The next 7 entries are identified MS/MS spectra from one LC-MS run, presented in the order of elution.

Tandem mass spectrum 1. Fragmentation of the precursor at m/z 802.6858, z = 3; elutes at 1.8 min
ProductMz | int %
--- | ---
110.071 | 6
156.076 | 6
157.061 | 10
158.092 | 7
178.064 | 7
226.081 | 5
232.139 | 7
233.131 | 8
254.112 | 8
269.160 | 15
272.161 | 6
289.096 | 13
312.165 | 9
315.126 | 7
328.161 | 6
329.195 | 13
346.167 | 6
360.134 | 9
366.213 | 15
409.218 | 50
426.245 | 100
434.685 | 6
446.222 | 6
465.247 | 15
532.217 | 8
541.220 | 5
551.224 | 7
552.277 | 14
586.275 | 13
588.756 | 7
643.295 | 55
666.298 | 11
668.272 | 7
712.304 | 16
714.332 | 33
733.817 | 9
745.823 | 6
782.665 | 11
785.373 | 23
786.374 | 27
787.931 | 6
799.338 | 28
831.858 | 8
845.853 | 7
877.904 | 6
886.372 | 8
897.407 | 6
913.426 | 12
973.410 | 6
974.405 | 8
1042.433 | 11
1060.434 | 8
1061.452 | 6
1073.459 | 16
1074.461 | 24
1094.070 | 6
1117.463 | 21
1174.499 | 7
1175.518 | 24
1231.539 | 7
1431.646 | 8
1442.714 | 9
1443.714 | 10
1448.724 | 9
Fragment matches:
y2: 232.139
y3: 329.195
y4: 426.245
y5: 586.275
y6: 643.295
y7: 714.332
y8: 785.373
y9: 913.426
y10: 1073.459
y11: 1174.499
y14: 1431.646
b1: 465.247
b2: 552.277
b3: 712.304
b4: 799.338
b5: 886.372
b6: 973.410
b7: 1060.434
b8: 1117.463
y1-NH3: 158.092
y3-NH3: 312.165
y4-NH3: 409.218
b7-H2O: 1042.433
internal GLT: 272.161
internal C(cam)Q: 289.096
internal QAAG: 328.161
internal C(cam)QA: 360.134
y8 iso1: 786.374
b6 iso1: 974.405
y10 iso1: 1074.461
Best match: (tmtpro)-C(cam)SC(cam)SSSSGLTC(cam)QAAGC(cam)PPGR as its M+2 isotope
Certainty: 99%
Other contenders: none

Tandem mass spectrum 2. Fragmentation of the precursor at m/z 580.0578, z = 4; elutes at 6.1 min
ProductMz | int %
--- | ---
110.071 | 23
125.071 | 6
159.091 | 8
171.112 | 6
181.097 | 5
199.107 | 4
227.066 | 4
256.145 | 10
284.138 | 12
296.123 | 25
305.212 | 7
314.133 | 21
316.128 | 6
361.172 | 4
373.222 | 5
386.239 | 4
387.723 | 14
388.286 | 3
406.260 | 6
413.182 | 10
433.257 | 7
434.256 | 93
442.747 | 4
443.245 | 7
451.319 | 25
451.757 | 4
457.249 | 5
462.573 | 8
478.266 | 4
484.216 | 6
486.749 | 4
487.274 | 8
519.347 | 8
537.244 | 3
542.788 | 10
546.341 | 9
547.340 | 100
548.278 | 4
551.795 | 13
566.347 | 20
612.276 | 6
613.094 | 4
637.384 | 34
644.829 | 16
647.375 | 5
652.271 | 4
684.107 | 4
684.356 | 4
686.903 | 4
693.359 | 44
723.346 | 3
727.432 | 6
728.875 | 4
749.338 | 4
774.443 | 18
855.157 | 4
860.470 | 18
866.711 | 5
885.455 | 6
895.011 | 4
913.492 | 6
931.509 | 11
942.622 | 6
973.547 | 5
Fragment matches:
y1: 451.319
y2: 566.347
y3: 637.384
y4: 774.443
y4^2: 387.723
y5^2: 451.757
y6: 973.547
y6^2: 487.274
y7^2: 551.795
y8^2: 644.829
y9^2: 693.359
y9^3: 462.573
y10^2: 728.875
y13^2: 885.455
b1: 434.256
b2: 547.340
b5: 860.470
b6: 931.509
y5-H2O^2: 442.747
y5-NH3^2: 443.245
y6-H2O^2: 478.266
y7-H2O^2: 542.788
y9-H2O^2: 684.356
b4-H2O: 727.432
b6-H2O: 913.492
a1: 406.260
a2: 519.347
internal PT-CO: 171.112
internal PT-H2O: 181.097
internal PT: 199.107
internal PW-CO: 256.145
internal PW: 284.138
internal PTD-H2O: 296.123
internal PTD: 314.133
internal WE: 316.128
internal PWE: 413.182
internal APWE: 484.216
internal PWEAQ: 612.276
internal PWEAQH: 749.338
imm. H: 110.071
imm. W: 159.091
intact tag: 305.212
Best match: (tmtpro)-EIPTDAPWEAQHADK(tmtpro) as its M+1 isotope
Certainty: 99%
Other contenders: none

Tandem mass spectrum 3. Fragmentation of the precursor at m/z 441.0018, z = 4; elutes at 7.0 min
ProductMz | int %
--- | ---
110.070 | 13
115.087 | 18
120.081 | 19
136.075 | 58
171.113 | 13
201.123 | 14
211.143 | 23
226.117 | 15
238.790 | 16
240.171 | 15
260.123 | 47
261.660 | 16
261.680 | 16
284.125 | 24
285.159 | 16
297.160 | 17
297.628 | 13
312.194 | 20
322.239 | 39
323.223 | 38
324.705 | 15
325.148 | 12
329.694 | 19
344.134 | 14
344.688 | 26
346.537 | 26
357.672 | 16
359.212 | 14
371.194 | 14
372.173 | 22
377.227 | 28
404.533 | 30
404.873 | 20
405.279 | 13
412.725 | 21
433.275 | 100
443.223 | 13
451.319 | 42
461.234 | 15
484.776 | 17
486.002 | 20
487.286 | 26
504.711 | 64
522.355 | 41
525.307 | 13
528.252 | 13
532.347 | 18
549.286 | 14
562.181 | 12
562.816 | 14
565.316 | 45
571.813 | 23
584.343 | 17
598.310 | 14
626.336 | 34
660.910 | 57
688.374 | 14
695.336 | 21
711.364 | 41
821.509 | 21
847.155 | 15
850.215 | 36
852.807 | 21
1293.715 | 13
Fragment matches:
y1: 451.319
y2: 522.355
y2^2: 261.680
y5: 821.509
y7^2: 525.307
b1: 433.275
b3: 711.364
a1: 405.279
internal DAIA: 371.194
imm. Y: 136.075
Best match: (tmtpro)-QYDIDDAIAK(tmtpro) as its M+1 isotope
Certainty: 90%
Other contenders: none

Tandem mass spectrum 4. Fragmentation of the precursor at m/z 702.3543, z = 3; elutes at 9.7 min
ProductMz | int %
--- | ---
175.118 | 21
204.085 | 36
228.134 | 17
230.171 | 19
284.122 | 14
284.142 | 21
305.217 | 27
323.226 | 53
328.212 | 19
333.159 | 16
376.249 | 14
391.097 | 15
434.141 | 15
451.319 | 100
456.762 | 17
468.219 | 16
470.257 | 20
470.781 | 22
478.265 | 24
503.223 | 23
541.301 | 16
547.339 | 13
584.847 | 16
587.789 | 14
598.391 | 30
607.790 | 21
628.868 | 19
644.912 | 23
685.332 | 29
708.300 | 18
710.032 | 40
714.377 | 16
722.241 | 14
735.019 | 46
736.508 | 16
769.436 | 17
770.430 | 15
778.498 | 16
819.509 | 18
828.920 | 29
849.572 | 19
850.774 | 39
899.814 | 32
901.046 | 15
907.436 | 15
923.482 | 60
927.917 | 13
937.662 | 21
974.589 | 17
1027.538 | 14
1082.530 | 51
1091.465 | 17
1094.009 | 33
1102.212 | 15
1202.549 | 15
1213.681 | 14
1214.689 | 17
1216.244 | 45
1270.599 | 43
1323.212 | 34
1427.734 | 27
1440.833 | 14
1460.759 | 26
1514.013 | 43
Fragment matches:
y1: 451.319
y2: 598.391
y4: 770.430
y7: 1027.538
y8^2: 587.789
b2: 228.134
b4: 470.257
b5: 541.301
intact tag: 305.217
Best match: LNLEAINYM(ox)AADGDFK(tmtpro)
Certainty: 90%
Other contenders: none

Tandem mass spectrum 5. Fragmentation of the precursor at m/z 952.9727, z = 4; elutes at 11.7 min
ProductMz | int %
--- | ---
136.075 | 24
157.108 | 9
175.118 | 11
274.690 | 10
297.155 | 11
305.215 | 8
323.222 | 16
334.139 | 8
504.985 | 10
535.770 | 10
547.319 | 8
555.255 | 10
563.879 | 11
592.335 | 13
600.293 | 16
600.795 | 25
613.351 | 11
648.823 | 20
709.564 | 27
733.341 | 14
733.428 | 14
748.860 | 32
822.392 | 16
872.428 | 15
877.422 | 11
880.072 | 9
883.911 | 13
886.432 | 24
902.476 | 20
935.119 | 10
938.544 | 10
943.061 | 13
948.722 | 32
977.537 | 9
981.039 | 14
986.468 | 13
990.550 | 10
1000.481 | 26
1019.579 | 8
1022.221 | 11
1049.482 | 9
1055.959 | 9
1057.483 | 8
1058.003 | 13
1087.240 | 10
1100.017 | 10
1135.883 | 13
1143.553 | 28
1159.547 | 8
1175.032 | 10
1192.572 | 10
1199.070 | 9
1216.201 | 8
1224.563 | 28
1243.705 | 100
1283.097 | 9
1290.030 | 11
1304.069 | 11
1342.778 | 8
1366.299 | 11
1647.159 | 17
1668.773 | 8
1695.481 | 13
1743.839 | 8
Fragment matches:
y1: 175.118
y5: 547.319
y7: 733.428
y10: 990.550
y13: 1243.705
y14: 1342.778
b6^2: 535.770
b7^2: 600.293
b8^2: 648.823
b10^2: 748.860
b11^2: 822.392
b12^2: 886.432
b14^2: 1000.481
b15^2: 1058.003
b19^2: 1283.097
y1-H2O: 157.108
y13-H2O^2: 613.351
b12-H2O^2: 877.422
b15-NH3^2: 1049.482
b16-NH3^2: 1100.017
b18-H2O^2: 1224.563
imm. Y: 136.075
intact tag: 305.215
b7^2 iso1: 600.795
Best match: (tmtpro)-TSYREEEPAEFQIDDTYSVPGVGTVVSGTTLR as its M+1 isotope
Certainty: 90%
Other contenders: none

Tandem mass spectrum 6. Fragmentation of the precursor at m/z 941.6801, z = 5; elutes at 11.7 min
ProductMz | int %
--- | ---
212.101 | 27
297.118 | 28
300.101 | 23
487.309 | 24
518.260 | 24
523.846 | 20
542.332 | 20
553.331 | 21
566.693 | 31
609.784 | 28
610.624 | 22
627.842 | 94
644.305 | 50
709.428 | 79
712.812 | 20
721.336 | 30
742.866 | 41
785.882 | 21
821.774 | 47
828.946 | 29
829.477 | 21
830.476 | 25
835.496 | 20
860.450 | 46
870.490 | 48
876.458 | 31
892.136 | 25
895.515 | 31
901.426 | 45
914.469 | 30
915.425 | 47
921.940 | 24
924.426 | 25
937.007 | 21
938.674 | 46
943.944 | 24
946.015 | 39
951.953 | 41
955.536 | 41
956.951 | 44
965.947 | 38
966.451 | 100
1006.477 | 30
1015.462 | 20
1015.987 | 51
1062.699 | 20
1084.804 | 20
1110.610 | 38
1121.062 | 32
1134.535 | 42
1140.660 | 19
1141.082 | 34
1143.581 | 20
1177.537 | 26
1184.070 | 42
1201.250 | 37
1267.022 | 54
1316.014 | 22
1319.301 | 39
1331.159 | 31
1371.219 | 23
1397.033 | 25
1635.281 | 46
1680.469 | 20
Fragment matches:
y3^2: 523.846
y6^2: 709.428
y10^2: 946.015
y15^3: 821.774
y17^3: 892.136
b4: 721.336
b6^2: 627.842
b8^2: 742.866
b11^2: 915.425
b12^2: 965.947
y8-NH3^2: 829.477
y10-H2O^2: 937.007
b12-H2O^2: 956.951
b13-H2O^2: 1006.477
b12^2 iso1: 966.451
Best match: (tmtpro)-GDEDTK(tmtpro)DDSEETVPNPFSQLTDQELEEYK(tmtpro)K(tmtpro) as its M+1 isotope
Certainty: 85%
Other contenders: none

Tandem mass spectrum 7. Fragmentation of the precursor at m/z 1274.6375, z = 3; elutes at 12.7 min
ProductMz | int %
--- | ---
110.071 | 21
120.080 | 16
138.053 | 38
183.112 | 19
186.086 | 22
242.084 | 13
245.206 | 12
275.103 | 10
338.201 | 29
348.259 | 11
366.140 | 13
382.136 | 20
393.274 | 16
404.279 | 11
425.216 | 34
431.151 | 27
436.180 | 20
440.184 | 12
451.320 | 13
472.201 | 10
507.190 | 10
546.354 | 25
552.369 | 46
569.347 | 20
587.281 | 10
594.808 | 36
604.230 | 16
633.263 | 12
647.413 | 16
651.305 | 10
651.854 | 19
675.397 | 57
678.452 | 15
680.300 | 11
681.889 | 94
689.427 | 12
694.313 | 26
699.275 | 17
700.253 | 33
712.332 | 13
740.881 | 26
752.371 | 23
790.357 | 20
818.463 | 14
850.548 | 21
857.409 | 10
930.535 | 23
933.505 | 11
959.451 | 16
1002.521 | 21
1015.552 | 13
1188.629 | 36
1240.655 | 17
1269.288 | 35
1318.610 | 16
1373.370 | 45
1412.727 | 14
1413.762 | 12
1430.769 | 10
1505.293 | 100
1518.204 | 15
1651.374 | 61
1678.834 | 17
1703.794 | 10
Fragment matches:
y1: 451.320
y2: 552.369
y3: 689.427
y4: 818.463
y5: 933.505
y8: 1188.629
y8^2: 594.808
y10: 1430.769
b2: 546.354
b3: 675.397
b6: 1015.552
y6-H2O: 1002.521
y10-H2O: 1412.727
y12-H2O^2: 857.409
b8-NH3: 1240.655
a3: 647.413
internal DEH: 382.136
imm. H: 110.071
Best match: (tmtpro)-QLEPWGLEYQEANQVDWELPASDEHTK(tmtpro) as its M+1 isotope
Certainty: 85%
Other contenders: none

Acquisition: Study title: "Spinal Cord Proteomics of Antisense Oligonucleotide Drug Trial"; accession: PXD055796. The sample under study is from Homo sapiens. Recorded for this sample: run type: fraction series; material: spinal cord tissue; extract: high-pH reversed-phase peptide fraction; fraction: 60. Peptides were produced with trypsin as the protease. Fragmentation: HCD; instrument: Orbitrap Astral.